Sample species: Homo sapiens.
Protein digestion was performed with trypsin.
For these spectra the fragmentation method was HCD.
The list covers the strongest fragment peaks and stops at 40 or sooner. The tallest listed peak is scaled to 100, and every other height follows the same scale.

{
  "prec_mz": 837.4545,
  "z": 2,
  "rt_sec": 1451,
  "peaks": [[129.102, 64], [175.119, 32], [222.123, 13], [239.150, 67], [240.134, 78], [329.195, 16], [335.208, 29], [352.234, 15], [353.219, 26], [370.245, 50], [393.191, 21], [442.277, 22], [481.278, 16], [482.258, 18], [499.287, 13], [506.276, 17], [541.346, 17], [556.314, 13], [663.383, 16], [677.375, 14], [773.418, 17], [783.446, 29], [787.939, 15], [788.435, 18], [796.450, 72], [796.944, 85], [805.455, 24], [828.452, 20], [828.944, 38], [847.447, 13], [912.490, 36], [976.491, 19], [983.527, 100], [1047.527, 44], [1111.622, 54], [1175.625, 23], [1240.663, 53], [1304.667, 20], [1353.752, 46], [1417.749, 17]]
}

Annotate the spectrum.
{"y1": 175.119, "b2-H2O": 239.150, "b2-NH3": 240.134, "y3-CH4SO": 329.195, "b3-H2O": 352.234, "b3-NH3": 353.219, "b3": 370.245, "y3": 393.191, "y4-CH4SO": 442.277, "b4-H2O": 481.278, "b4-NH3": 482.258, "b4": 499.287, "y4": 506.276, "y5-CH4SO": 541.346, "y13++": 773.418, "y7-CH4SO": 783.446, "prec-CH4SO++": 805.455, "prec-H2O++": 828.452, "prec-NH3++": 828.944, "y7": 847.447, "y8-CH4SO": 912.490, "y8": 976.491, "y9-CH4SO": 983.527, "y9": 1047.527, "y10-CH4SO": 1111.622, "y10": 1175.625, "y11-CH4SO": 1240.663, "y11": 1304.667, "y12-CH4SO": 1353.752, "y12": 1417.749}

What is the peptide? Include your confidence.
1. QKLEKAENQVLAM(ox)R (99%)

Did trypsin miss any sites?
Total missed: 2 (after K2 and K5).